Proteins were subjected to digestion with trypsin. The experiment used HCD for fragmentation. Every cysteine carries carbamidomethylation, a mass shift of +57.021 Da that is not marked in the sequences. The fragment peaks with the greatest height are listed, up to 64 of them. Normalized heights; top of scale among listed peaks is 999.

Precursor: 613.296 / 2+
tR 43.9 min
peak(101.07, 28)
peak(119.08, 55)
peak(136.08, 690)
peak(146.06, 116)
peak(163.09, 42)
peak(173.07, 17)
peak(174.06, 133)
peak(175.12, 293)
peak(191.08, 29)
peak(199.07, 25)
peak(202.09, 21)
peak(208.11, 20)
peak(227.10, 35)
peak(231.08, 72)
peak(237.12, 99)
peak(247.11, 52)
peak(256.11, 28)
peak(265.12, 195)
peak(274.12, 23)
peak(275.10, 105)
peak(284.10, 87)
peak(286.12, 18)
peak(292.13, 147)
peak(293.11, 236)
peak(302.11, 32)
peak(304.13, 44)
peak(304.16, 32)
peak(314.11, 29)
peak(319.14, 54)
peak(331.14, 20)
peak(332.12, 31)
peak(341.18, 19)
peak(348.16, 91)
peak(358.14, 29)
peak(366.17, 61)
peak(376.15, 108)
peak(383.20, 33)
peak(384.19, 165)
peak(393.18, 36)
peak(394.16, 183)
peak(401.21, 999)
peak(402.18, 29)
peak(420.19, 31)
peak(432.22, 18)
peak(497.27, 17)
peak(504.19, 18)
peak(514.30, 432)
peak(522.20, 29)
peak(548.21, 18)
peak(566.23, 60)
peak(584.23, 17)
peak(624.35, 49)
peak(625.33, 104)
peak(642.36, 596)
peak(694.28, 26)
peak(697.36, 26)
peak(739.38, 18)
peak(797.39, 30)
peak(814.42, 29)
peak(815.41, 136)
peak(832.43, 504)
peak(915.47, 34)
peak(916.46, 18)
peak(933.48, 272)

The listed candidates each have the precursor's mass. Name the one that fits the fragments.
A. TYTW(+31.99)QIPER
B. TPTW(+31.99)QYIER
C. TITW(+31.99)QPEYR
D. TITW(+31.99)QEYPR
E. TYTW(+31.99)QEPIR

Best fit: A
Compare the matched b and y ions: 8 for A, 2 for B, 1 for C, 1 for D and 6 for E.

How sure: strong
Annotation: 175.12: y1, 304.16: y2, 401.21: y3, 514.30: y4, 642.36: y5, 265.12: b2, 366.17: b3, 584.23: b4, 383.20: y3-H2O, 384.19: y3-NH3, 497.27: y4-NH3, 624.35: y5-H2O, 625.33: y5-NH3, 247.11: b2-H2O, 348.16: b3-H2O, 566.23: b4-H2O, 694.28: b5-H2O, 237.12: a2, 227.10: internal-PE, 101.07: imm(Q), 136.08: imm(Y)